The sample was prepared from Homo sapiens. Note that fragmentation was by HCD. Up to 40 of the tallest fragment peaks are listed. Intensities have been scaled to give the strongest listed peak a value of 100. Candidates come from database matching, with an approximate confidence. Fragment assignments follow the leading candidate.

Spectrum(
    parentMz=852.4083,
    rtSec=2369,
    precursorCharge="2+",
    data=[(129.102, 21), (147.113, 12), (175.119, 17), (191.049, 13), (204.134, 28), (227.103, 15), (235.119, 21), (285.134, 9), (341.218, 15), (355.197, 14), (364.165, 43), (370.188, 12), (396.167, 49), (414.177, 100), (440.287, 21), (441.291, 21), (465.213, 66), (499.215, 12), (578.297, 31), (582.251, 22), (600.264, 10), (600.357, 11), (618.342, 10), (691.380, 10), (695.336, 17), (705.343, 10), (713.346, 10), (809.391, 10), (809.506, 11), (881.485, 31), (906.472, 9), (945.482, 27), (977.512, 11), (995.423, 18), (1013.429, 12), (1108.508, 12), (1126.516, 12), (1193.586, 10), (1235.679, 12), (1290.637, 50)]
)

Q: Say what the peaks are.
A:
414.177,b3
465.213,y4
1290.637,y12
396.167,b3-18
364.165,y3
578.297,y5
204.134,y2
129.102,y1-18
235.119,int HP
995.423,b9-18
1126.516,b10
499.215,int PTDAN
1108.508,b10-18
1013.429,b9
147.113,y1
977.512,y9
600.264,int PTDANT
691.380,y6
1193.586,y11
705.343,y13-18^2
906.472,y8
285.134,int FH

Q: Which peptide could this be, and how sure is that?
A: EFHPTDANTIITC[Carbamidomethyl]GK
Certainty: 99%
Alternatives: nothing close

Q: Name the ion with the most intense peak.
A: m/z 414.177 is assigned as b3, that is, the first 3 residues (EFH), charge 1+.